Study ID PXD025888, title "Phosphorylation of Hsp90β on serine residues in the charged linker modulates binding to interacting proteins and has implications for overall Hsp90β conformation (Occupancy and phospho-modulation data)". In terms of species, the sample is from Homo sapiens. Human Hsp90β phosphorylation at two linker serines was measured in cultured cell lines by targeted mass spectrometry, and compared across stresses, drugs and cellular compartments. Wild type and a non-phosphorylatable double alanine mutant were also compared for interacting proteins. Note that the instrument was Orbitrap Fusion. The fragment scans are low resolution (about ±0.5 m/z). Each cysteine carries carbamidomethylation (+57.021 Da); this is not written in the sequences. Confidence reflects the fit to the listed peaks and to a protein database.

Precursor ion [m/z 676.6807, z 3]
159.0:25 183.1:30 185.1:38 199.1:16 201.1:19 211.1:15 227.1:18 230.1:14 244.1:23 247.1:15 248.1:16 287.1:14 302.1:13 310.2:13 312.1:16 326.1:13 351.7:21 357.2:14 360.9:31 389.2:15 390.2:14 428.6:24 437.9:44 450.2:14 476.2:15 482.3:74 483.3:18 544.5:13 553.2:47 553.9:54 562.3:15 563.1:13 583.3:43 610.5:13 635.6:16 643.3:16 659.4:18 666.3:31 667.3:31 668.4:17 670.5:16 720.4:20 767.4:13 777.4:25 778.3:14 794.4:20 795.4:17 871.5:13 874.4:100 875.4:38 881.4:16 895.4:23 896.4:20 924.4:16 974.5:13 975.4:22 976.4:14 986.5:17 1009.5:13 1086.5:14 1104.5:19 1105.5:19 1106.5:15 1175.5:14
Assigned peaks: 159.0 [imm W]; 185.1 [y1]; 326.1 [y9+++]; 360.9 [y6++]; 389.2 [y7++]; 437.9 [y8++]; 482.3 [y4]; 483.3 [y4 isotope]; 553.2 [y10++]; 583.3 [y5]; 720.4 [y6]; 777.4 [y7]; 778.3 [y7 isotope]; 874.4 [y8]; 875.4 [y8 isotope]; 924.4 [b8]; 975.4 [y9]; 976.4 [y9 isotope]; 1086.5 [y10-H2O]; 1104.5 [y10]; 1175.5 [y11]
Call: K(+8)LSSWDQAETPGHTPSLR(+10) [99%]
Mods: a heavy SILAC label on K1 and a heavy SILAC label on R18
Intensity explained: 45%
Bonds covered: 9 of 17
Species: Homo sapiens
Measured neutral mass: 2027.020 Da